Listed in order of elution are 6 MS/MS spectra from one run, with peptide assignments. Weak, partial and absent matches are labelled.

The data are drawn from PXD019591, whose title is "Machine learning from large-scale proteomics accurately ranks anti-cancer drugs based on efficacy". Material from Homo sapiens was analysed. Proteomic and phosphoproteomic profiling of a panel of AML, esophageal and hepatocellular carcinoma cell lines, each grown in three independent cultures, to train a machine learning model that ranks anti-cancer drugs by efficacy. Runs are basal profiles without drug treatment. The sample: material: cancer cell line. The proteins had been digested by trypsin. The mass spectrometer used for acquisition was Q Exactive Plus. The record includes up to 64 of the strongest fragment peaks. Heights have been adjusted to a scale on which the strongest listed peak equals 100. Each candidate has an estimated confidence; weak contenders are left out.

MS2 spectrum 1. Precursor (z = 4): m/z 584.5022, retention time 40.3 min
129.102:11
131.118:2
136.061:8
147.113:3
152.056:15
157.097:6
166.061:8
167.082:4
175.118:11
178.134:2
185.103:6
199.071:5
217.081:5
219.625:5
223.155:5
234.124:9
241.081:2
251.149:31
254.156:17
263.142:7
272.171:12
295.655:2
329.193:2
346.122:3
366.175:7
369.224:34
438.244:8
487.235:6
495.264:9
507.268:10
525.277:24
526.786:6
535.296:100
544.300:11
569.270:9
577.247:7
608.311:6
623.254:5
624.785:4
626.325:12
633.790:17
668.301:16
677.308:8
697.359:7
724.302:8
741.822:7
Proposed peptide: LHDFLAHSSEESEETSS[Phospho]PPR
Match confidence: very high, 98%
Peaks accounted for: 369.224 is y3, 251.149 is b2, 525.277 is y5-H3PO4, 633.790 is b11++, 668.301 is b12-H2O++, 272.171 is y2, 626.325 is b5, 175.118 is y1, 569.270 is b10++, 677.308 is b12++, 438.244 is y4-H3PO4, 724.302 is y6, 741.822 is b13++, 697.359 is b6, 366.175 is b3, 263.142 is y5-H3PO4++, 608.311 is b5-H2O, 623.254 is y5, 217.081 is internal SE, 199.071 is internal SE-H2O, 219.625 is y4-H3PO4++, 223.155 is a2, 624.785 is b11-H2O++, 346.122 is internal SEE

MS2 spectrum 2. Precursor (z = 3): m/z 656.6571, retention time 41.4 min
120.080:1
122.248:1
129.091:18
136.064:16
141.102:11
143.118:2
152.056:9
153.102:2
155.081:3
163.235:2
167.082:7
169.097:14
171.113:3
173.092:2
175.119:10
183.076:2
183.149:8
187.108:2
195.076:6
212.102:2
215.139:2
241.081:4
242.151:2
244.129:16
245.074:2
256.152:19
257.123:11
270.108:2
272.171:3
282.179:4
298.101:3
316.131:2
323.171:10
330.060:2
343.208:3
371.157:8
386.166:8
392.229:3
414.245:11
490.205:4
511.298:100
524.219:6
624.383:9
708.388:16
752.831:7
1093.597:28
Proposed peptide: AGQEPS[Phospho]PKPGTDVIPAAPR
Match confidence: very high, 98%
Peaks accounted for: 511.298 is y5, 1093.597 is y11, 256.152 is y5++, 169.097 is internal PA, 414.245 is y4, 141.102 is internal PA-CO, 257.123 is b3, 175.119 is y1, 624.383 is y6, 386.166 is b4, 371.157 is internal PGTD, 490.205 is internal PS[Phospho]PK, 282.179 is internal IPA, 155.081 is internal PG, 272.171 is y2, 343.208 is y3

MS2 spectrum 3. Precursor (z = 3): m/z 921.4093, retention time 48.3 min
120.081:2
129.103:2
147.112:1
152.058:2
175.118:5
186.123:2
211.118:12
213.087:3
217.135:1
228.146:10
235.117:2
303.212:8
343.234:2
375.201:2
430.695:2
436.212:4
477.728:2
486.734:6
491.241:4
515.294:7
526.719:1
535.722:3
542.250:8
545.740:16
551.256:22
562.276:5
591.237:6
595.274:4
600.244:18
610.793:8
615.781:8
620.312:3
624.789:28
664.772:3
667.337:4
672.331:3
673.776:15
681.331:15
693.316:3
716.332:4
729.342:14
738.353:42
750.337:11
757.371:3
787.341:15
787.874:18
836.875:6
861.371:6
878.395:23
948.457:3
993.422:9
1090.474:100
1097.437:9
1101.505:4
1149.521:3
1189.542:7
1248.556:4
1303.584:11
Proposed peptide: ARPPS[Phospho]EHNTEFLNVPDQGMAGMQR
Match confidence: very high, 98%
Peaks accounted for: 1090.474 is y10, 738.353 is b13-H3PO4++, 624.789 is b11-H3PO4++, 878.395 is y8, 551.256 is b10-H3PO4++, 600.244 is b10++, 545.740 is y10++, 681.331 is b12-H3PO4++, 673.776 is b11++, 787.341 is b13++, 211.118 is b2-NH3, 750.337 is y7, 1303.584 is y12, 228.146 is b2, 993.422 is y9, 1189.542 is y11, 861.371 is y8-NH3, 836.875 is b14++, 591.237 is b10-H2O++, 486.734 is b9-H3PO4++, 562.276 is y5, 175.118 is y1, 436.212 is b8-H3PO4++, 491.241 is y4, 1101.505 is b10-H3PO4, 595.274 is y11++, 213.087 is internal PD, 620.312 is b6-H3PO4, 535.722 is b9++, 664.772 is b11-H2O++, 757.371 is b7-H3PO4, 693.316 is y6, 375.201 is internal FLN, 120.081 is Imm-F, 526.719 is b9-H2O++

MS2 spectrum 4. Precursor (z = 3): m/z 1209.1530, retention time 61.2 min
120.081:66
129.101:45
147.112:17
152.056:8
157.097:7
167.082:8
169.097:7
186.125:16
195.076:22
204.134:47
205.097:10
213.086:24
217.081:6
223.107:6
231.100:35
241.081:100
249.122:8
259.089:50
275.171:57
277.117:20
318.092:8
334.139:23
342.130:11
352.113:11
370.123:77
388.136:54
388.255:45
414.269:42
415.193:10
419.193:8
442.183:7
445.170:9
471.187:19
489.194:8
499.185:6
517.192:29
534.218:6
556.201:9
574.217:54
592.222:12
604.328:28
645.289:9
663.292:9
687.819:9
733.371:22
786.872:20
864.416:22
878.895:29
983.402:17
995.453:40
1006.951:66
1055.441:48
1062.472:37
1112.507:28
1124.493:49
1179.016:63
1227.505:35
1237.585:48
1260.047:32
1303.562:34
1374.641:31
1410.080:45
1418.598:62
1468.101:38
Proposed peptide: EEEFGVDDSYSEQGAQDS[Phospho]PTHLEMMESELAGK
Match confidence: very high, 99%
Peaks accounted for: 241.081 is b2-H2O, 370.123 is b3-H2O, 1006.951 is y19-H3PO4++, 120.081 is Imm-F, 1179.016 is y22-H3PO4++, 275.171 is y3, 388.136 is b3, 574.217 is b5-H2O, 259.089 is b2, 1124.493 is y10, 1237.585 is y11, 204.134 is y2, 129.101 is y1-H2O, 388.255 is y4, 995.453 is y9, 231.100 is a2, 1374.641 is y12, 517.192 is b4-H2O, 878.895 is y16-H3PO4++, 604.328 is y6, 334.139 is internal EFG, 733.371 is y7, 864.416 is y8, 277.117 is internal EF, 786.872 is y14++, 983.402 is y17-NH3++, 147.112 is y1, 186.125 is y2-H2O, 592.222 is b5, 205.097 is internal FG, 687.819 is y12++, 419.193 is internal FGVD, 318.092 is internal DDS, 249.122 is internal EF-CO, 157.097 is internal GV, 217.081 is internal SE

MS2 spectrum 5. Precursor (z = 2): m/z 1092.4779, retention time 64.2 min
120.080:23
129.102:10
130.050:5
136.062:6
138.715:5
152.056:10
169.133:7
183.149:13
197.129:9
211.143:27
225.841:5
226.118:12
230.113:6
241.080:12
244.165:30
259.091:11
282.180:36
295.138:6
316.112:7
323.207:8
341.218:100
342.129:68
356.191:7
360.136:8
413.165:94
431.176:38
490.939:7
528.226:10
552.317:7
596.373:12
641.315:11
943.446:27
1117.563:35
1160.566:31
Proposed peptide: [Acetyl]-SETAPAETAT[Phospho]PAPVEKS[Phospho]PAK
Match confidence: moderate, 65%
Close rivals: [Acetyl]-SETAPAET[Phospho]ATPAPVEKS[Phospho]PAK (very low, 20%)
Localization is not certain.
Peaks accounted for, assuming the first: 413.165 is b4-H2O, 342.129 is b3-H2O, 431.176 is b4, 241.080 is b2-H2O, 259.091 is b2, 129.102 is y1-H2O, 528.226 is b5, 360.136 is b3, 130.050 is b1

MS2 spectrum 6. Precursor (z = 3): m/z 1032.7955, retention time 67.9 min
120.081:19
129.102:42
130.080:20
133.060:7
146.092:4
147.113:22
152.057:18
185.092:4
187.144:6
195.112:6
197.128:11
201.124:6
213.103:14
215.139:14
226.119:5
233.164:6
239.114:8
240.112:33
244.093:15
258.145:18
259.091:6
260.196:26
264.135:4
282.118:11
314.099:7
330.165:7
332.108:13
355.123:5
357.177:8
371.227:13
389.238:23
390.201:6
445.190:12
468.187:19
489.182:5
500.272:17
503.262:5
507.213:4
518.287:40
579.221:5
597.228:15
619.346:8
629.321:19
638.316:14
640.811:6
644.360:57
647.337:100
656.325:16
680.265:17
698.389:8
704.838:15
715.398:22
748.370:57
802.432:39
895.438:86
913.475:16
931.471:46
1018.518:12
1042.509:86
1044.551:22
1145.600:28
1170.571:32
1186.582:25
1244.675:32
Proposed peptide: KEFLEPDS[Phospho]WETLDQQQFFTEEELK
Match confidence: low, 60%
Close rivals: KEFLEPDSWET[Phospho]LDQQQFFTEEELK (very low, 30%)
Localization is not certain.
Peaks accounted for, assuming the first: 647.337 is b5, 1042.509 is y8, 895.438 is y7, 748.370 is y6, 129.102 is y1-H2O, 1170.571 is y9, 260.196 is y2, 389.238 is y3, 147.113 is y1, 629.321 is b5-H2O, 120.081 is Imm-F, 258.145 is b2, 500.272 is y4-H2O, 704.838 is y11-H2O++, 244.093 is internal DQ, 215.139 is internal TL, 371.227 is y3-H2O, 197.128 is internal TL-H2O, 619.346 is a5, 357.177 is internal LDQ, 330.165 is internal TLD, 187.144 is internal TL-CO, 390.201 is internal EFL, 640.811 is y10-H2O++, 259.091 is internal EE, 489.182 is internal TEEE